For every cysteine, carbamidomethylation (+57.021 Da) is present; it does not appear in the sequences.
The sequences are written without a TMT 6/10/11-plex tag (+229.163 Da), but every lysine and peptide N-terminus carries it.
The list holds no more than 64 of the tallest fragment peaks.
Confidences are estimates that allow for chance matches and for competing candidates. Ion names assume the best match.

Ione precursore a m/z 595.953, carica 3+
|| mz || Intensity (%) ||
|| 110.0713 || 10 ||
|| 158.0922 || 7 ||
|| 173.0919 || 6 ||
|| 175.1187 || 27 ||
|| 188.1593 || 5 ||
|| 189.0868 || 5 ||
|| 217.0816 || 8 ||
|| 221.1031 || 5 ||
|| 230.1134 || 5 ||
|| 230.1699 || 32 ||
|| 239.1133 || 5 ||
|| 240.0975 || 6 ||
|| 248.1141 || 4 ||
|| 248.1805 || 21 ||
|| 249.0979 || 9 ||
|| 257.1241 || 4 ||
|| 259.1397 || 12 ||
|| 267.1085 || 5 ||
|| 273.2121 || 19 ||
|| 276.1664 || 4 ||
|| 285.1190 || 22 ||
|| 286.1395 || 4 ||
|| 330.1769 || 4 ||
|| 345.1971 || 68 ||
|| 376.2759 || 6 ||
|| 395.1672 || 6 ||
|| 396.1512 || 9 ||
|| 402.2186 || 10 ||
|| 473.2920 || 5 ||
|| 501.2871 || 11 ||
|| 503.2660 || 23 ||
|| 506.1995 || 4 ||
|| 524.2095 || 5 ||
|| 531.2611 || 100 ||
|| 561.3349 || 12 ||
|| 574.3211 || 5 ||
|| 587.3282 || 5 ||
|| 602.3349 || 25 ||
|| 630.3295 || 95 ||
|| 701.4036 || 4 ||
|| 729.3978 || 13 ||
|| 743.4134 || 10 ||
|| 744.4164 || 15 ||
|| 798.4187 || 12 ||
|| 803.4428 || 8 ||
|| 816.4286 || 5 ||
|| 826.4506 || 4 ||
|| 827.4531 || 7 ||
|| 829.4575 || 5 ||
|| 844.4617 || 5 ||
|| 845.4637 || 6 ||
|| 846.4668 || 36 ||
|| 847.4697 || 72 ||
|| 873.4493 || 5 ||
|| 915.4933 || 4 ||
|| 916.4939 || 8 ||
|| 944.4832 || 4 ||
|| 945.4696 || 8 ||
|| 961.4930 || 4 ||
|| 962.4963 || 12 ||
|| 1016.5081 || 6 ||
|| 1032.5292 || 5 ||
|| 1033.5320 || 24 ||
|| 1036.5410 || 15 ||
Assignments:
ion	m/z
imm. H	110.0713
internal-AT	173.0919
internal-SE-CO	189.0868
internal-SE	217.0816
internal-TQ	230.1134
intact tag	230.1699
internal-QQ	257.1241
y2-H2O	267.1085
y2	285.1190
internal-GEV	286.1395
b1	345.1971
y3-H2O	395.1672
y3-NH3	396.1512
b2	402.2186
a3	503.2660
y4-NH3	524.2095
b3	531.2611
a4	602.3349
b4	630.3295
a5	701.4036
b5	729.3978
b6-H2O	798.4187
b6	816.4286
b7	945.4696
b8	1016.5081
Top candidate: DGEVVSEATQQQHE
Confidence: confident
PTMs: only the fixed ones
Calculated monoisotopic mass: 1784.8380 Da
Share of listed intensity explained: 54%
Bond coverage: 9 of 13

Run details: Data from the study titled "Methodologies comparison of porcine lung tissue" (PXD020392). Derived from Sus scrofa domesticus. Sample details: material: lung tissue; tmt mix: control and hydrogen sulfide inhalation lung samples; fraction: fraction 4. Digested with trypsin. Precursors were fragmented using HCD; instrument: Orbitrap Fusion Lumos.